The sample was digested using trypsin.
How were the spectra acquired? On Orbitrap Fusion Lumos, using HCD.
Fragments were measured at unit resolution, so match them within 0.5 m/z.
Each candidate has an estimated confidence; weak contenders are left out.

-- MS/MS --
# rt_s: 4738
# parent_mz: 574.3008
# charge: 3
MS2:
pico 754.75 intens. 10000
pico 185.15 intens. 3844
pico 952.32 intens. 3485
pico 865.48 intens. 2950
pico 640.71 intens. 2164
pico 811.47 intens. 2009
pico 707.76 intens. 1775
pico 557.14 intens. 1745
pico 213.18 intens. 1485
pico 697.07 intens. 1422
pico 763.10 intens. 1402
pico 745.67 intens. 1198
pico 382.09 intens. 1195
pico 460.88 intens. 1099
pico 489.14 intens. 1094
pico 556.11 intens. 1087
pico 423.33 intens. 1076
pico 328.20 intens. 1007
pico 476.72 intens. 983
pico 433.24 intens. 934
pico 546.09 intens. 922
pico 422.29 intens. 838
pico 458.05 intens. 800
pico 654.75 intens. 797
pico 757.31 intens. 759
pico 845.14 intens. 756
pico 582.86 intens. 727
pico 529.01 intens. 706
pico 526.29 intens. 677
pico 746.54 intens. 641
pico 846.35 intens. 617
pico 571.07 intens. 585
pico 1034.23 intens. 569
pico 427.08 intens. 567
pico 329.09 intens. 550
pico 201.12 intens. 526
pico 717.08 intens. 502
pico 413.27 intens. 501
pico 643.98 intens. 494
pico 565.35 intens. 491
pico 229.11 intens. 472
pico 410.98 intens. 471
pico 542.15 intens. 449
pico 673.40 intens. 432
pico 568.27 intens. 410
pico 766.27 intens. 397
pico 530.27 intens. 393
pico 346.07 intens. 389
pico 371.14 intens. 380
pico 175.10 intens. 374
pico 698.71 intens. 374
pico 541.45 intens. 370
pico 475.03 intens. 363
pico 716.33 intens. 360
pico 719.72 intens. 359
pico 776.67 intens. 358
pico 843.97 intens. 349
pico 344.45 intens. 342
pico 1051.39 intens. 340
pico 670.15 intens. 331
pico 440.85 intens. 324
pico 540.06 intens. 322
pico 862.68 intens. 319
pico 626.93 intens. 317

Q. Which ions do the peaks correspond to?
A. 175.10 is y1 +R; 542.15 is y4 +DHD; 865.48 is y7 +PLL; 433.24 is y7 2+; 952.32 is y8 +S; 476.72 is y8 2+; 526.29 is y9 2+ +V; 640.71 is y11 2+ +DN; 754.75 is y13 2+ +DL; 811.47 is y14 2+ +I; 213.18 is b2 +VI; 328.20 is b3 +D; 423.33 is b4-H2O; 185.15 is a2; 413.27 is a4

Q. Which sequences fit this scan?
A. VIDLDNVSPLLDHDR - 0.99

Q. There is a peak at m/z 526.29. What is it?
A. Identity of m/z 526.29: y9 2+ - the last 9 residues (VSPLLDHDR), charge 2+.

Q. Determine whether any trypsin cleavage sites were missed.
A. No, none.